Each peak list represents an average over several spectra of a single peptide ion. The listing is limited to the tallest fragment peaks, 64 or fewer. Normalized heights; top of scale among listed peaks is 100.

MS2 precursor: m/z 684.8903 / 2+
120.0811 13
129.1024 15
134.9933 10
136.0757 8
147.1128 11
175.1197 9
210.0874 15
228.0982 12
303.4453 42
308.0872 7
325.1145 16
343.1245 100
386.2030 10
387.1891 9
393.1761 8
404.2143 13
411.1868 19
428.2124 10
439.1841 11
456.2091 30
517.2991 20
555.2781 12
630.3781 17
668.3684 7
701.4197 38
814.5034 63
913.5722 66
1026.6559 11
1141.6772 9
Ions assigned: 343.1245 [b3] | 913.5722 [y8] | 814.5034 [y7] | 701.4197 [y6] | 456.2091 [b4] | 517.2991 [y4] | 630.3781 [y5] | 325.1145 [b3-18] | 210.0874 [b2-18] | 129.1024 [y1-18] | 404.2143 [y3] | 228.0982 [b2] | 555.2781 [b5] | 439.1841 [b4-17] | 147.1128 [y1] | 1026.6559 [y9] | 428.2124 [a4] | 386.2030 [y3-18] | 1141.6772 [y10] | 387.1891 [y3-17] | 668.3684 [b6]
ID: [Acetyl]-ANDIVIALLQEK 99%
Monoisotopic mass: 1367.7660 Da | Share of listed intensity explained: 81% | Bonds covered: 9 of 11

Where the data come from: The analysed material came from Escherichia coli. MS/MS fragmentation: HCD.